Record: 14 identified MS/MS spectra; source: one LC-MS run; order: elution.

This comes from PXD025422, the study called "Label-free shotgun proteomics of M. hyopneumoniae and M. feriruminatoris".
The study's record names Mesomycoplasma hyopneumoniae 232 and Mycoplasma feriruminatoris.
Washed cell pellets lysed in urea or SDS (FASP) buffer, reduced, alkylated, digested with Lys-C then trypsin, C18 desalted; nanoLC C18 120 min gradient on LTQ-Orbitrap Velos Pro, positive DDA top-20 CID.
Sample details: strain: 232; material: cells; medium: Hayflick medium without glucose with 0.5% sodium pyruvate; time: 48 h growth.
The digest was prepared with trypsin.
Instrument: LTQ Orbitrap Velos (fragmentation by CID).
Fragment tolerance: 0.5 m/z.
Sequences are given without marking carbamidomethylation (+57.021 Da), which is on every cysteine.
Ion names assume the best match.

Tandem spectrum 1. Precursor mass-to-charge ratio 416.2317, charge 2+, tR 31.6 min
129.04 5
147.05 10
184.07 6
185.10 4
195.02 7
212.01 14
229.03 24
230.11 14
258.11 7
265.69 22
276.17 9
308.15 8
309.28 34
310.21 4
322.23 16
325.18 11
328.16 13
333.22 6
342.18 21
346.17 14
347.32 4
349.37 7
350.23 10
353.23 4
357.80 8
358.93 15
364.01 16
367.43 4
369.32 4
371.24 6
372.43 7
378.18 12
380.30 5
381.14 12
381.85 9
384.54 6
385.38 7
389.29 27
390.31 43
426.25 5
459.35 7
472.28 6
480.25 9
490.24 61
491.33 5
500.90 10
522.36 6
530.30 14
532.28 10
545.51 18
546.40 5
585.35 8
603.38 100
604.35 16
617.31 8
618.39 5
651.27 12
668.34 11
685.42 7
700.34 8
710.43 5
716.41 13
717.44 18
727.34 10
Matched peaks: y1-H2O = 129.04; y1 = 147.05; b2-NH3 = 212.01; b2 = 229.03; y2-H2O = 258.11; y2 = 276.17; b3-NH3 = 325.18; b3 = 342.18; y3-H2O = 371.24; y3 = 389.29; b4-NH3 = 426.25; y4-H2O = 472.28; y4 = 490.24; y4 isotope = 491.33; y5-H2O = 585.35; y5 = 603.38; y5 isotope = 604.35; b6-NH3 = 668.34; b6 = 685.42; y6-NH3 = 700.34; y6 = 717.44
First choice: NNLTLEK
Probability: 0.99
PTMs: none; Precursor neutral mass: 830.449 Da; Order taken from the database: none

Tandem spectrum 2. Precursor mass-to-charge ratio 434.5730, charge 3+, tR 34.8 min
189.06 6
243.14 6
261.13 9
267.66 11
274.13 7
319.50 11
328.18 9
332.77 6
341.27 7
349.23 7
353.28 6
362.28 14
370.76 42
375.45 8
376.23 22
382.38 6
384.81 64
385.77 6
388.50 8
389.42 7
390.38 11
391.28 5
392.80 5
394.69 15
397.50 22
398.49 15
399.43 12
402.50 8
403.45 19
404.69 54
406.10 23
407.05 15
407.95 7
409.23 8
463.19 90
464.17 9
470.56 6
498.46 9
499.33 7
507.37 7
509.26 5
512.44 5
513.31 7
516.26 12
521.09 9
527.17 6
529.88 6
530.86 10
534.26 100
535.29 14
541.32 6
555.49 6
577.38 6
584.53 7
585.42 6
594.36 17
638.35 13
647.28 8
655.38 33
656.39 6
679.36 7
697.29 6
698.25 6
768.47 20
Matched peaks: y2-H2O = 243.14; y2 = 261.13; y5^2+ = 267.66; b6^2+ = 328.18; b3 = 341.27; y3 = 376.23; b7^2+ = 384.81; y4 = 463.19; y4 isotope = 464.17; y5-H2O = 516.26; y10^2+ = 530.86; y5 = 534.26; y5 isotope = 535.29; b5 = 541.32; b6-NH3 = 638.35; y6 = 647.28; b6 = 655.38; b6 isotope = 656.39; b7 = 768.47
First choice: IKVEANIASDNK
Probability: 0.99
PTMs: none; Protein match: D-ribose-binding protein mutant (mhp145, Q601Q6); Precursor neutral mass: 1300.697 Da; Order taken from the database: I1-K2, E4-A5, N11-K12

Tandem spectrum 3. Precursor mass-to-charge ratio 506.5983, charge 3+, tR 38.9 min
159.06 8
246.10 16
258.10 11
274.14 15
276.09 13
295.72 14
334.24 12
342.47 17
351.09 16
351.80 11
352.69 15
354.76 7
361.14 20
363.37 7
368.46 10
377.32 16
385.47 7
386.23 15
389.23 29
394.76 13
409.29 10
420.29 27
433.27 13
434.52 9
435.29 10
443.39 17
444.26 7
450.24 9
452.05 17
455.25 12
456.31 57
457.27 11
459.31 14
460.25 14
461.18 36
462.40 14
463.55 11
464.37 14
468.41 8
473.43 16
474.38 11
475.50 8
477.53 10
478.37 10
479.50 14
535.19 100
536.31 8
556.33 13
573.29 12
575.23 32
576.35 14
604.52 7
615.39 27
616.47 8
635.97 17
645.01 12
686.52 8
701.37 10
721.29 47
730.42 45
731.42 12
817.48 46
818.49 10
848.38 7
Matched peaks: y2-H2O = 258.10; y2 = 276.09; b6^2+ = 351.09; y3 = 389.23; b7^2+ = 394.76; y7^2+ = 409.29; b4 = 459.31; y8^2+ = 473.43; b5 = 573.29; y5 = 615.39; y5 isotope = 616.47; y11^2+ = 645.01; b12^2+ = 686.52; b6 = 701.37; y6 = 730.42; y6 isotope = 731.42; y7 = 817.48; y7 isotope = 818.49
First choice: TKNDNQSDILIEK
Probability: 0.99
PTMs: none; Protein match: Serine protease, subtilase family active site (mhp287, Q601B5); Precursor neutral mass: 1516.773 Da; Order taken from the database: T1-K2, N3-D4

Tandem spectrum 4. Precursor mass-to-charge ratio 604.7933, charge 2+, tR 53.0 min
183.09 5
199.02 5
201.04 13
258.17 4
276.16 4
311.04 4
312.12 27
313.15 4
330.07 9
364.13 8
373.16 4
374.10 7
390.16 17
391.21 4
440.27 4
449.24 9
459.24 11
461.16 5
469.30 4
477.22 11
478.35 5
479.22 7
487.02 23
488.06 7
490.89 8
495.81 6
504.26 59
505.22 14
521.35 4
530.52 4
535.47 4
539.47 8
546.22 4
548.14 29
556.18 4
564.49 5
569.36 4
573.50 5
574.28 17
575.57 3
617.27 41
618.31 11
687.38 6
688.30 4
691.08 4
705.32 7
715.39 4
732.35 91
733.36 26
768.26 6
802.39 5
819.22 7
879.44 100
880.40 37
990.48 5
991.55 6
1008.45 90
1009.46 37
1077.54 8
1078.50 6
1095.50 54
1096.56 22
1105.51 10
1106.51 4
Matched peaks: b2-H2O = 183.09; b2 = 201.04; y2-H2O = 258.17; y2 = 276.16; b3-H2O = 312.12; b3 = 330.07; y3-NH3 = 373.16; y3 = 390.16; y3 isotope = 391.21; y7^2+ = 440.27; a4 = 449.24; b4-H2O = 459.24; b4 = 477.22; b4 isotope = 478.35; y4 = 504.26; y4 isotope = 505.22; y9-H2O^2+ = 539.47; y9^2+ = 548.14; b5-H2O = 574.28; y5 = 617.27; y5 isotope = 618.31; b6-H2O = 687.38; b6 = 705.32; y6-NH3 = 715.39; y6 = 732.35; y6 isotope = 733.36; b7-NH3 = 802.39; y7 = 879.44; y7 isotope = 880.40; y8-H2O = 990.48; y8 = 1008.45; y8 isotope = 1009.46; y9-H2O = 1077.54; y9 = 1095.50; y9 isotope = 1096.56
First choice: ISEFDLNNEK
Probability: 0.99
PTMs: none; Protein match: Acyl carrier protein phosphodiesterase (acpD, Q600K2); Precursor neutral mass: 1207.572 Da; Order taken from the database: E9-K10

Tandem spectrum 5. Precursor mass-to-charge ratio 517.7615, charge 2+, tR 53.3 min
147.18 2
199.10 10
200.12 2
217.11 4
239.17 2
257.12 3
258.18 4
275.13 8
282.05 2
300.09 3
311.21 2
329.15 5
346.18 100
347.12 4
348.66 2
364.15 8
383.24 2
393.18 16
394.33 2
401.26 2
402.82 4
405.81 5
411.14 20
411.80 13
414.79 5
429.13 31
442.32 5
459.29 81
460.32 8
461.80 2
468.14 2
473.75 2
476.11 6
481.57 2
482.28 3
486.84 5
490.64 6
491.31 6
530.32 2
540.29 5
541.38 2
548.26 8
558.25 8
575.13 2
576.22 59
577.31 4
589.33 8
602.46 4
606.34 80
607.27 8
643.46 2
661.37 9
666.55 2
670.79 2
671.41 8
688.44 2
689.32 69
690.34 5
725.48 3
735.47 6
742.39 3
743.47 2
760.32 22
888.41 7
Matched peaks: y2-H2O = 257.12; y2-NH3 = 258.18; y2 = 275.13; b3-H2O = 282.05; b3 = 300.09; y3-NH3 = 329.15; y3 = 346.18; b4-H2O = 411.14; y7^2+ = 411.80; b4 = 429.13; y4-NH3 = 442.32; y4 = 459.29; y4 isotope = 460.32; a5 = 548.26; b5-H2O = 558.25; b5 = 576.22; b5 isotope = 577.31; y5-NH3 = 589.33; y5 = 606.34; y5 isotope = 607.27; a6 = 661.37; b6-H2O = 671.41; b6 = 689.32; b6 isotope = 690.34; y6 = 735.47; b7-H2O = 742.39; b7-H2O isotope = 743.47; b7 = 760.32; b8 = 888.41
First choice: (-17.03)-QTSEFIAQK
Probability: 0.99
PTMs: cyclisation to pyroglutamate on the N-terminus; Protein match: Surface lipoprotein (p65, Q5ZZN0); Precursor neutral mass: 1033.508 Da; Order taken from the database: Q1-T2

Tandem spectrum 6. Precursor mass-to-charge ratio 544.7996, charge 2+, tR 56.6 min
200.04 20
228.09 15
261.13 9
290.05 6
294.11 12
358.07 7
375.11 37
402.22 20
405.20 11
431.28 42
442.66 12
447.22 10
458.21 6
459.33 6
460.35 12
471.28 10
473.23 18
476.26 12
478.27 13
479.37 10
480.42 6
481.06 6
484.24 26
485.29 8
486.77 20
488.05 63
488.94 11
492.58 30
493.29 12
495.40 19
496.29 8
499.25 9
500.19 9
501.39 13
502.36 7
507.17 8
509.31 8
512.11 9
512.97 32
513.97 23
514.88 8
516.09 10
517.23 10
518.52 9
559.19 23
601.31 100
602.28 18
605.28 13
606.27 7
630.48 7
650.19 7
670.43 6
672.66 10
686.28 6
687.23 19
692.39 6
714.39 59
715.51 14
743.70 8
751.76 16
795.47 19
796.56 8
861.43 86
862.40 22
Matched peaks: a2 = 200.04; b2 = 228.09; b3-NH3 = 358.07; b3 = 375.11; y3 = 402.22; y8^2+ = 431.28; b4-NH3 = 471.28; y4 = 473.23; y9^2+ or b4 = 488.05; b5 = 559.19; y6 = 601.31; y6 isotope = 602.28; b7 = 687.23; y7 = 714.39; y7 isotope = 715.51; y8 = 861.43; y8 isotope = 862.40
First choice: NIM(+15.99)IAGANLR
Probability: 0.99
PTMs: oxidation on M3; Protein match: L-lactate dehydrogenase (ldh, P0C0J2); Precursor neutral mass: 1087.585 Da; Order taken from the database: N1-I2, N8-R10

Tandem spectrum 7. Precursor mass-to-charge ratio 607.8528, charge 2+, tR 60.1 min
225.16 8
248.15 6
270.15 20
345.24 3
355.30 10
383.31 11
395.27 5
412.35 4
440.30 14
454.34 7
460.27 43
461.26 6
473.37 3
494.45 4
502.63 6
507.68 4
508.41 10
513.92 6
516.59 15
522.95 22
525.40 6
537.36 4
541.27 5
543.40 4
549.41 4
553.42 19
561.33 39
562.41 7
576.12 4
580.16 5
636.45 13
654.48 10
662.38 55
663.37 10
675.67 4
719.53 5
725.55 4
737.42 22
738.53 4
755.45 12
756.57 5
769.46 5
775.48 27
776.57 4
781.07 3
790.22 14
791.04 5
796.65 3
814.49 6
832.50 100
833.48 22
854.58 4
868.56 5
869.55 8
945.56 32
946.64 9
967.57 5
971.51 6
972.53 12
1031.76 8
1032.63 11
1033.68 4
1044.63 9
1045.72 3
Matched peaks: y2 = 248.15; b3 = 270.15; y3-H2O = 345.24; a4 = 355.30; b4 = 383.31; a5 = 412.35; b5 = 440.30; y4 = 460.27; y4 isotope = 461.26; y9^2+ = 473.37; y10^2+ = 522.95; a6 = 525.40; y5-H2O = 543.40; b6 = 553.42; y5 = 561.33; y5 isotope = 562.41; b7-H2O = 636.45; b7 = 654.48; y6 = 662.38; y6 isotope = 663.37; b8-H2O = 737.42; b8-H2O isotope = 738.53; b8 = 755.45; b8 isotope = 756.57; y7 = 775.48; y7 isotope = 776.57; y8-H2O = 814.49; y8 = 832.50; y8 isotope = 833.48; y9 = 945.56; y9 isotope = 946.64; b10 = 967.57; y10 = 1044.63; y10 isotope = 1045.72
First choice: VAVIGLTTPDTK
Probability: 0.99
PTMs: none; Protein match: 5'-nucleotidase (ushA, Q5ZZQ6); Precursor neutral mass: 1213.691 Da; Order taken from the database: V1-A2, P9-D10, T11-K12

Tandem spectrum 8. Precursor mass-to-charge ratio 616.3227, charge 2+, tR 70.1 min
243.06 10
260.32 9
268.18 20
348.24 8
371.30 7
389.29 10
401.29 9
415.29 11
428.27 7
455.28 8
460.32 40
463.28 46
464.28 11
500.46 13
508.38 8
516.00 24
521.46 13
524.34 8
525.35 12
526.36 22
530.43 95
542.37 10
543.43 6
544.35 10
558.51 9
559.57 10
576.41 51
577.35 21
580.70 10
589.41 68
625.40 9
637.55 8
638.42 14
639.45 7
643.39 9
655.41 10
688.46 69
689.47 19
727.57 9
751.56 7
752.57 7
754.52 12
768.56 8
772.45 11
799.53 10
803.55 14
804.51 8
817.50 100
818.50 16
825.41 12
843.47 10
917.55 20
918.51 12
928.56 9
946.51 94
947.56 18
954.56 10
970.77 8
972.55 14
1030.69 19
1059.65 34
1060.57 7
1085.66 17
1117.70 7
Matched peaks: y2 = 260.32; b3-H2O = 268.18; y3-H2O = 371.30; y3 = 389.29; b4 = 415.29; y4 = 460.32; b5-H2O = 526.36; y9^2+ = 530.43; b5 = 544.35; y5 = 589.41; b6-H2O = 625.40; b6 = 643.39; y6 = 688.46; y6 isotope = 689.47; b7-H2O = 754.52; b7 = 772.45; y7-H2O = 799.53; y7 = 817.50; y7 isotope = 818.50; b8-H2O = 825.41; b8 = 843.47; y8-H2O = 928.56; y8 = 946.51; y8 isotope = 947.56; b9-H2O = 954.56; b9 = 972.55; y9 = 1059.65; y9 isotope = 1060.57; b10 = 1085.66
First choice: ATIEEVEAEIK
Probability: 0.99
PTMs: none; Protein match: DUF1410 domain-containing protein (mhp446, Q600K9); Precursor neutral mass: 1230.631 Da; Order taken from the database: A1-T2

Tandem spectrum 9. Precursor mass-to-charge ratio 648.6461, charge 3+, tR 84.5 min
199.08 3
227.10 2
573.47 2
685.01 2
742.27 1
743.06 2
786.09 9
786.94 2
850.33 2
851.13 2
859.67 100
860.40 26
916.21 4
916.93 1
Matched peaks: a2 = 199.08; b2 = 227.10; y13^2+ = 786.09; y14^2+ = 859.67; y15^2+ = 916.21
First choice: IIFSDIDGTLYCHDFK
Probability: 0.90
PTMs: only the fixed ones; Protein match: Cof-type HAD-IIB family hydrolase (mhp483, Q600H2); Precursor neutral mass: 1942.916 Da; Order taken from the database: S4-K16

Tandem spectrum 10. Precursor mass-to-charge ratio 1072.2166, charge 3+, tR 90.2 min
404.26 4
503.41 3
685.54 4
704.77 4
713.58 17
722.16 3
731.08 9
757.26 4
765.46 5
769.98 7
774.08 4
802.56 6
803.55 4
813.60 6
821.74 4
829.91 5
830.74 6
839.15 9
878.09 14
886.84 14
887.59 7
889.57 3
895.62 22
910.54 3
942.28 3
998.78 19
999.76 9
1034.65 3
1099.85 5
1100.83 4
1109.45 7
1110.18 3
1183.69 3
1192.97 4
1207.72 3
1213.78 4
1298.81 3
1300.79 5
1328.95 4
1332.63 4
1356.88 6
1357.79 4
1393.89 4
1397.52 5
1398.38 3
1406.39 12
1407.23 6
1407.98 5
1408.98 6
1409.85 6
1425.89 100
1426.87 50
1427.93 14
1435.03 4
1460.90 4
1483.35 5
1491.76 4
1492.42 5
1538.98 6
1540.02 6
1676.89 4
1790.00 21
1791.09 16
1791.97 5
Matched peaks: y4 = 404.26; y5 = 503.41; b6 = 685.54; y13^2+ = 713.58; b12^2+ = 731.08; y14^2+ = 769.98; y7 = 802.56; y7 isotope = 803.55; b7 = 813.60; b14^2+ = 839.15; y16^2+ = 878.09; b15-H2O^2+ = 886.84; b15^2+ = 895.62; b8-NH3 = 910.54; y9 = 998.78; y9 isotope = 999.76; y10 = 1099.85; y10 isotope = 1100.83; b10 = 1183.69; y11 = 1213.78; y12 = 1328.95; b23^2+ = 1356.88; b24^2+ = 1406.39; y13 = 1425.89; y13 isotope = 1426.87; b25^2+ = 1435.03; b12 = 1460.90; y14 = 1538.98; y14 isotope = 1540.02; b14 = 1676.89; b15 = 1790.00; b15 isotope = 1791.09
First choice: KSEINLQNQQNYSEIPDNTPVWLVGISK
Probability: 0.99
PTMs: none; Protein match: Uncharacterized protein (mhp279, Q601C3); Precursor neutral mass: 3213.628 Da; Order taken from the database: K1-L6, N8-Q10, N11-Y12, S13-E14, P20-V21, W22-L23, I26-K28

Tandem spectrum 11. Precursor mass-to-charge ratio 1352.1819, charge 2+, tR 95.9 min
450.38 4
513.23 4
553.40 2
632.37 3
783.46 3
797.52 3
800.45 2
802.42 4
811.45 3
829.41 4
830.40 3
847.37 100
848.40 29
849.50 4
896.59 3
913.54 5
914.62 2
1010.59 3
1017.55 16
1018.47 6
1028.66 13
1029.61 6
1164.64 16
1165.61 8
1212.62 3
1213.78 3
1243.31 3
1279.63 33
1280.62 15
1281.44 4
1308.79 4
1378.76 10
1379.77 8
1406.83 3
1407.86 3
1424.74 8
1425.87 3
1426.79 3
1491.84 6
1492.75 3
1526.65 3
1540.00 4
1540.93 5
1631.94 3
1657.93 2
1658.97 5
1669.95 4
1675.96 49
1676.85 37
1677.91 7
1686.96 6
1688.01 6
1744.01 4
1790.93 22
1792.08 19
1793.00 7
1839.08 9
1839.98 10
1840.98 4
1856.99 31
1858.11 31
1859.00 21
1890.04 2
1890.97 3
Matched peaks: y4 = 450.38; b8-NH3 = 797.52; y8-H2O = 829.41; y8 = 847.37; y8 isotope = 848.40; b9-NH3 = 896.59; b9 = 913.54; b9 isotope = 914.62; b10-H2O = 1010.59; y10 = 1017.55; y10 isotope = 1018.47; b10 = 1028.66; b10 isotope = 1029.61; y11 = 1164.64; y11 isotope = 1165.61; b12 = 1212.62; y12 = 1279.63; y12 isotope = 1280.62; b13-NH3 = 1308.79; y13 = 1378.76; y13 isotope = 1379.77; b14-H2O = 1406.83; b14-NH3 = 1407.86; b14 = 1424.74; b14 isotope = 1425.87; y14 = 1491.84; y14 isotope = 1492.75; b15 = 1540.00; y16-H2O = 1657.93; b16-NH3 = 1669.95; y16 = 1675.96; y16 isotope = 1676.85; b16 = 1686.96; b16 isotope = 1688.01; b17 = 1744.01; y17 = 1790.93; y17 isotope = 1792.08; b18-H2O = 1839.08; b18 = 1856.99; b18 isotope = 1858.11; y18 = 1890.04; y18 isotope = 1890.97
First choice: IIGITDSNVDPSLVDFGIPANDDSTK
Probability: 0.90
PTMs: none; Protein match: Small ribosomal subunit protein uS2 (rpsB, Q601Z3); Precursor neutral mass: 2702.349 Da; Order taken from the database: I1-N8, P11-S12, P19-D22, D23-K26

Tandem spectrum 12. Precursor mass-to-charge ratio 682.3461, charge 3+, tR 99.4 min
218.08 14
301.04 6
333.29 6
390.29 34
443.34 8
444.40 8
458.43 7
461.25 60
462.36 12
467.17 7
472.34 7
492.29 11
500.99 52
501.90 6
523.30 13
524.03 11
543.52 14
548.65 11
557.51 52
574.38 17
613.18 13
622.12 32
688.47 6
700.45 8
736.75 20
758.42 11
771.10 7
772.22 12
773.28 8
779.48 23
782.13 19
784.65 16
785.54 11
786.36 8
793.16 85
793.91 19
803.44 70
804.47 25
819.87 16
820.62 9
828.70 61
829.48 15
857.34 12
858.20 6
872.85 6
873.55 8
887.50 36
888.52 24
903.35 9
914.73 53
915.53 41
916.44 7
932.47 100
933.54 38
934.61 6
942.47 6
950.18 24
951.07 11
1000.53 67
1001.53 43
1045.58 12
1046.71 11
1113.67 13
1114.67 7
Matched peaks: y2 = 218.08; b2 = 301.04; y3 = 333.29; y4 = 390.29; y5-H2O = 443.34; y5 = 461.25; y5 isotope = 462.36; b8^2+ = 500.99; y10^2+ = 523.30; b9^2+ = 557.51; y6 = 574.38; b10^2+ = 622.12; y7 = 688.47; b12^2+ = 736.75; b6 or y14^2+ = 758.42; b13^2+ = 793.16; y8 = 803.44; y8 isotope = 804.47; b14^2+ = 828.70; b15^2+ = 857.34; b7 = 887.50; b7 isotope = 888.52; b16^2+ = 914.73; y9 = 932.47; y9 isotope = 933.54; b17^2+ = 950.18; b8 = 1000.53; b8 isotope = 1001.53; y10 = 1045.58; b9 = 1113.67; b9 isotope = 1114.67
First choice: NWKTEVELIEDNIAGDAK
Probability: 0.99
PTMs: none; Protein match: Protein p97 cilium adhesin (P97, Q601L9); Precursor neutral mass: 2044.016 Da; Order taken from the database: N1-W2, K3-E7

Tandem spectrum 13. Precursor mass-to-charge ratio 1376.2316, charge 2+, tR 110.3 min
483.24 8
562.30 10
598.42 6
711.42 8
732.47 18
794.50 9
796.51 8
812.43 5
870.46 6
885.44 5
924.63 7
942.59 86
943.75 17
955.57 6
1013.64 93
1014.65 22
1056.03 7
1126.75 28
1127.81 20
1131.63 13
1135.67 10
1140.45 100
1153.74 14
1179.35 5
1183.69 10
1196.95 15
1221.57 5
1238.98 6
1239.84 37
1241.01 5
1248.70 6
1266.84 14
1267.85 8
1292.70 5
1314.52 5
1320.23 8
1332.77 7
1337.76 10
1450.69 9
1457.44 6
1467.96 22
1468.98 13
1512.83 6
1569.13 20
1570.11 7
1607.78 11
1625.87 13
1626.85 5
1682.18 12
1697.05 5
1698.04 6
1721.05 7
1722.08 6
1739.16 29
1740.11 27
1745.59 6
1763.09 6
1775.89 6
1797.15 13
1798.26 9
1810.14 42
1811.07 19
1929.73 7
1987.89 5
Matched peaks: y5 = 562.30; y7 = 732.47; y9-H2O = 924.63; y9 = 942.59; y9 isotope = 943.75; b9 = 955.57; y10 = 1013.64; y10 isotope = 1014.65; y11 = 1126.75; y11 isotope = 1127.81; y22^2+ = 1140.45; b11 = 1183.69; y23^2+ = 1196.95; y12 = 1239.84; y12 isotope = 1241.01; b12-H2O = 1266.84; b12-H2O isotope = 1267.85; y14 = 1467.96; y14 isotope = 1468.98; b14 = 1512.83; y15 = 1569.13; y15 isotope = 1570.11; b15 = 1625.87; b15 isotope = 1626.85; y16 = 1682.18; b16-H2O = 1721.05; b16 = 1739.16; b16 isotope = 1740.11; y17 = 1797.15; y17 isotope = 1798.26; b17 = 1810.14; b17 isotope = 1811.07
First choice: EMVIPGDNVDLTVELIAPIAVEQGTK
Probability: 0.90
PTMs: none; Protein match: Elongation factor Tu (tuf, Q600B6); Precursor neutral mass: 2750.449 Da; Order taken from the database: E1-V3, P5-V9, V13-E14, P18-I19, A20-V21, E22-K26

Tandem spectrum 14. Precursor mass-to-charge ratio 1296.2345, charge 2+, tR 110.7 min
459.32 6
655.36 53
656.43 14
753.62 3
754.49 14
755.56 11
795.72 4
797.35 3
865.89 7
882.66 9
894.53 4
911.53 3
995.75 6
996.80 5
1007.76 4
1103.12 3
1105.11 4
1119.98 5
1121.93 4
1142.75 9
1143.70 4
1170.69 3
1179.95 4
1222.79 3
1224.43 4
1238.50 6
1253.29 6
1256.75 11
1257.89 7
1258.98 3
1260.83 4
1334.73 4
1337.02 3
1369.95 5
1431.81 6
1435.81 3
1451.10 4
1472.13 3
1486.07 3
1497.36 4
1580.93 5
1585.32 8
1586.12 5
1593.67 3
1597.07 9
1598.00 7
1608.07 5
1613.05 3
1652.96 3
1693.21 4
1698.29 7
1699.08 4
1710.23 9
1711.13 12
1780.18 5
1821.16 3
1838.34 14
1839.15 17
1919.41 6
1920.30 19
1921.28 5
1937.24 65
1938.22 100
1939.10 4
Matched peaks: y5 = 459.32; y7 = 655.36; y7 isotope = 656.43; y8 = 754.49; b9 = 795.72; y9 = 882.66; b10 = 894.53; y10 = 995.75; b11 = 1007.76; b12 = 1121.93; y11 = 1142.75; y11 isotope = 1143.70; b13 = 1222.79; y12 = 1256.75; y12 isotope = 1257.89; y25^2+ = 1260.83; y13 = 1369.95; b15-H2O = 1431.81; y15 = 1585.32; y15 isotope = 1586.12; b16 = 1597.07; b16 isotope = 1598.00; b17-NH3 = 1693.21; y16 = 1698.29; b17 = 1710.23; y17-NH3 = 1780.18; b18-NH3 = 1821.16; b18 = 1838.34; b18 isotope = 1839.15; b19-H2O = 1919.41; b19-NH3 = 1920.30; b19-NH3 isotope = 1921.28; b19 = 1937.24
First choice: AAPIAVGSQVINTLNFLQVPVGPSAK
Probability: 0.99
PTMs: none; Precursor neutral mass: 2590.454 Da; Order taken from the database: A2-Q9, P20-V21, G22-K26